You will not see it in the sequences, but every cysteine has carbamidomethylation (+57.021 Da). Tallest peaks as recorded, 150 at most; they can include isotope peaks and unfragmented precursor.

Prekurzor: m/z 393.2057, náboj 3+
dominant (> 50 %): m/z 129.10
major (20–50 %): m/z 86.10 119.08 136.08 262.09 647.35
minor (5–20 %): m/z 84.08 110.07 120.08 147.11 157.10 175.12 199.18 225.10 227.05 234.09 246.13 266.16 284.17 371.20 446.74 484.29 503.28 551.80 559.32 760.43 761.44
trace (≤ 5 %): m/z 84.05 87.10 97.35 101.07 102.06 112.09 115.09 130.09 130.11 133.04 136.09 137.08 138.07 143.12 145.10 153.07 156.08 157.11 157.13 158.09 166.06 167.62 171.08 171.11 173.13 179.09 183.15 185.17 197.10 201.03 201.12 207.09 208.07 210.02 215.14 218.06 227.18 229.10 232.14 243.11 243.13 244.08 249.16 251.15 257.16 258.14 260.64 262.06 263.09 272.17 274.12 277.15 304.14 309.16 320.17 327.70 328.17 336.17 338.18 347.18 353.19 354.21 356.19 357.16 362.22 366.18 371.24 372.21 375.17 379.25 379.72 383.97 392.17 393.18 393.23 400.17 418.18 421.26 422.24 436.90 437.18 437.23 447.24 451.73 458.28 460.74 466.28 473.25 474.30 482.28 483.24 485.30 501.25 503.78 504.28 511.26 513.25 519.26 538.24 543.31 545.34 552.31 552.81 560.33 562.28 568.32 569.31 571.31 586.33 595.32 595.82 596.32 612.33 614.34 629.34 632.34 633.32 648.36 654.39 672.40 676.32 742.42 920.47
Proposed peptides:
1. GVTCIYISHK	0.99
Taxon: Moorella thermoacetica | Order taken from the database: G1-V2
Fragment assignments: imm. K-NH3 (84.08); imm. L/I (86.10); imm. L/I isotope (87.10); imm. H (110.07); a2 (129.10); y1-NH3 (130.09); a2 isotope (130.11); imm. C(cam) (133.04); imm. Y (136.08); imm. Y isotope (137.08); y1 (147.11); b2 (157.10); int VT-CO (173.13); int SH-CO (197.10); int VT (201.12); int SH-H2O (207.09); int SH (225.10); int TC-CO (234.09); int TC-H2O (244.08); int CI-CO (246.13); int IY-CO (249.16); b3 (258.14); int TC (262.09); int TC isotope (263.09); y2-H2O (266.16); int CI (274.12); int IY (277.15); y2 (284.17); int ISH-H2O (320.17); int ISH (338.18); y3-H2O (353.19); int TCI-H2O (357.16); y3 (371.20); y3 isotope (372.21); int TCI (375.17); b4-H2O (400.17); b4 (418.18); int CIY (437.18); y7-H2O++ (451.73); y7++ (460.74); y4-H2O (466.28); y4 (484.29); int YISH (501.25); y8++ (511.26); b5-H2O (513.25); int TCIY (538.24); y5-H2O (629.34); y5 (647.35); y5 isotope (648.36); b6-H2O (676.32); y6-H2O (742.42); y6 (760.43); y6 isotope (761.44); y7 (920.47)

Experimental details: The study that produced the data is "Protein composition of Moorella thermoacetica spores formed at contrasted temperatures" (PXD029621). Derived from Moorella thermoacetica ATCC 39073. Experimental condition: strain: ATCC 39073; material: spores; treatment: sporulation at 55 °C; medium: meat liver agar; extract: total spore protein extract. Digestion of the proteins employed trypsin. Tandem mass spectra were obtained on Exactive Plus by means of HCD fragmentation.